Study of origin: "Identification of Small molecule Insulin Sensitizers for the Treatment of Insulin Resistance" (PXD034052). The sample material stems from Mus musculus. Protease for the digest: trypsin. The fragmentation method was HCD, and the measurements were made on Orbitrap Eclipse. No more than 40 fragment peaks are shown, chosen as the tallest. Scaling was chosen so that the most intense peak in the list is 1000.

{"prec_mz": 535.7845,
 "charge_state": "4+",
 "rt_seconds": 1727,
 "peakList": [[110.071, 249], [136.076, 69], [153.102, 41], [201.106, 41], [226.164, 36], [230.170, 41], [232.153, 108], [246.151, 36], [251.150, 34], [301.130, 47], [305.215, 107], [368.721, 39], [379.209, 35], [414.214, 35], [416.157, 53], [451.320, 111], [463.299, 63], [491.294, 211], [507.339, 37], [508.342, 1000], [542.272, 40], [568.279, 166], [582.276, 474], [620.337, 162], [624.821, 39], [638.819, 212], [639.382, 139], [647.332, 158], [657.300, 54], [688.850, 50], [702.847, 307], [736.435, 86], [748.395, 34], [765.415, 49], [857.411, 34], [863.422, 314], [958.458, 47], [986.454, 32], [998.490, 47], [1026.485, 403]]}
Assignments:
ion	m/z
Imm-H	110.07
Imm-Y	136.08
y1²⁺	226.16
internal HL	251.15
internal YH	301.13
cleaved tag	305.22
y4²⁺	368.72
internal HLQ	379.21
internal YHL	414.21
internal DYH	416.16
y1	451.32
a1	463.30
b1	491.29
y2	508.34
internal YHLQ	542.27
b6²⁺	582.28
b2	620.34
b7²⁺	638.82
y3	639.38
b8²⁺	702.85
y4	736.44
b3	748.40
b4	863.42
a5	998.49
b5	1026.49
Candidates, best first:
- [TMTpro]-WEQDYHLQPMGK[TMTpro]	99%
Molecular formula: C85[13C]14H148N20[15N]4O26S
Mass error: +1.0 ppm
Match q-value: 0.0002
Protein match: Anoctamin-6 (Ano6, Q6P9J9)
Residues: 650-661
Taxon: Mus musculus
Measured neutral mass: 2139.109 Da
Residues the ladder does not order: none